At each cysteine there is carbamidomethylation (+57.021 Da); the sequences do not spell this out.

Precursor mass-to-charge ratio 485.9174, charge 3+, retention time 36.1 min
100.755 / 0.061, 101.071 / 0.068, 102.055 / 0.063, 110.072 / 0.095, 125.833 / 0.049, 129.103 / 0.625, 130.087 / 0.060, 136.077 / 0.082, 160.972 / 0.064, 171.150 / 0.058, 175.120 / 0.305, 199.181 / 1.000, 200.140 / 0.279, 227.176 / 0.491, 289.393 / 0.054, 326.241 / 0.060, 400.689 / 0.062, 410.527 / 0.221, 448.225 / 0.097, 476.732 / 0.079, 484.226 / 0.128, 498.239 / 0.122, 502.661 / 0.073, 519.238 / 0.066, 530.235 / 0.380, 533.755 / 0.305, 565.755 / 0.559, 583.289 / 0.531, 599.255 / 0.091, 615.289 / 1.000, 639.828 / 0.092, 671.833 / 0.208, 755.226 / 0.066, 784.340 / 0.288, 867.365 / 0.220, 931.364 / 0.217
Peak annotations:
Q immonium: 101.071
H immonium: 110.072
y_1: 175.120
a_2: 199.181
internal AK: 200.140
b_2: 227.176
b_3: 326.241
y_11+++: 410.527
y_12+++: 448.225
y_4: 484.226
y_9-CH4SO++: 498.239
y_9++: 530.235
y_10-CH4SO++: 533.755
y_10++: 565.755
y_11-CH4SO++: 583.289
y_5: 599.255
y_11++: 615.289
y_12++: 671.833
y_7: 784.340
y_8: 931.364
Sequence: LLVAKM(ox)GQDGHDR
Reliability: 99%
Mods: oxidation on M6
Elemental formula: C60H102N20O20S
Calculated mass: 1454.7300 Da
Precursor mass error: +0.3 ppm
Bond coverage: 9 of 12
From protein: Methylmalonyl-CoA mutase, mitochondrial (MMUT, P22033)
Organism: Homo sapiens
Order not shown by the fragments: G7-Q8, G10-D12

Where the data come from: This sample is of Homo sapiens origin. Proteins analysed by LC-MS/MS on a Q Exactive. The sample: method: Q Exactive, LC-MS/MS. The digest was prepared with trypsin. Fragmented using HCD.